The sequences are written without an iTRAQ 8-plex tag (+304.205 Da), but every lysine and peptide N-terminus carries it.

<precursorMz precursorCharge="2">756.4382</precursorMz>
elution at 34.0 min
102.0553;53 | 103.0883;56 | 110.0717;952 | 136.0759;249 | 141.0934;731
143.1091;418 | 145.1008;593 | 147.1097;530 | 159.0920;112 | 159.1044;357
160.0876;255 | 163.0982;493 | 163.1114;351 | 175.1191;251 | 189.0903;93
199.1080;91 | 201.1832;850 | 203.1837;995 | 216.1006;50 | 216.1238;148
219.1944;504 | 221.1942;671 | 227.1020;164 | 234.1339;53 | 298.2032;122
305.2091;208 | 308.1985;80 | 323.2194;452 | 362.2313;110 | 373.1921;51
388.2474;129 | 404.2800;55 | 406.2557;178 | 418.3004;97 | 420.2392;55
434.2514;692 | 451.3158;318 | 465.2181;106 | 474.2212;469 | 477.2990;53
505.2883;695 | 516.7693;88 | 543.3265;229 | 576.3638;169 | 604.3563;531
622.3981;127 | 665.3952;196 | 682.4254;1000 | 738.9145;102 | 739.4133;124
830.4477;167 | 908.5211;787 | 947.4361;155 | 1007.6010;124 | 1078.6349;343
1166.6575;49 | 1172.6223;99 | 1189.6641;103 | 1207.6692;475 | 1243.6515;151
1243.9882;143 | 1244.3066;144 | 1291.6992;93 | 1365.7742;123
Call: EAVPEPPLLSR, probability 99%
Modifications: only the fixed ones; Elemental formula: C61[13C]7H114N17[15N]O20; Matched intensity: 29%; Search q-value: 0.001
Peaks accounted for: 175.1191 [y1], 682.4254 [y6], 908.5211 [y8], 1007.6010 [y9], 1078.6349 [y10], 434.2514 [b1], 505.2883 [b2], 604.3563 [b3], 830.4477 [b5], 665.3952 [y6-NH3], 406.2557 [a1], 477.2990 [a2], 576.3638 [a3], 308.1985 [internal PPL], 102.0553 [Imm-E]

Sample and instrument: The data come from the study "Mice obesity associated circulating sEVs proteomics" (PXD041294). The sample: organism: Mus musculus; strain: C57BL/6; material: circulating small extracellular vesicles from blood; extract: ultracentrifugation-purified small extracellular vesicles, tryptic peptides; diet: control diet and high fat diet samples mixed (iTRAQ). Cleavage enzyme: trypsin. The data come from Q Exactive.